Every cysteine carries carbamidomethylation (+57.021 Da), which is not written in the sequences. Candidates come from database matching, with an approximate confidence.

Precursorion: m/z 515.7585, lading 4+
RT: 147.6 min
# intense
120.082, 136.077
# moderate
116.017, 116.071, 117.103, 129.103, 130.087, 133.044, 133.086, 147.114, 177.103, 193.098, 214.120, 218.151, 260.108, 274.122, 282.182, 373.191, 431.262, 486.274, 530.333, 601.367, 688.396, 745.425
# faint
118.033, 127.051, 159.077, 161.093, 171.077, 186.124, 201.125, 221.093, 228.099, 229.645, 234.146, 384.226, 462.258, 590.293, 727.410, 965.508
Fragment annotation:
- y1 +K, 147.11
- y2 +A, 218.15
- y4 +NV, 431.26
- y5 +V, 530.33
- y6 +A, 601.37
- y7 +S, 688.40
- y8 +G, 745.43
- y10 +GY, 965.51
- b2 +VC, 260.11
- b3 +L, 373.19
- b4 +I, 486.27
- y1-H2O, 129.10
- y1-NH3, 130.09
- y2-NH3, 201.13
- y8-H2O, 727.41
- TG internal, 159.08
- VN-CO internal, 186.12
- GY-CO internal, 193.10
- VN internal, 214.12
- GY internal, 221.09
- CL internal, 274.12
- AVNV internal, 384.23
- imm(F), 120.08
- imm(C(cam)), 133.04
- imm(Y), 136.08
Top hit: VCLIGCGFSTGYGSAVNVAK, 0.99
Mods: only the fixed ones
Chemical formula: C89H142N24O28S2
Intensity explained: 81%
Bond coverage: 11 of 19
Neutral mass: 2059.005 Da
Order taken from the database: V1-C2, G5-T10, G11-Y12, N17-V18

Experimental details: The sample was prepared from Homo sapiens. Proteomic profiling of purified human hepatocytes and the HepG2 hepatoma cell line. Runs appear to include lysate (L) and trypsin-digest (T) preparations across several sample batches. Recorded for this sample: method: Q Exactive, LC-MS/MS. Proteolytic enzyme: trypsin. Dissociation method: HCD.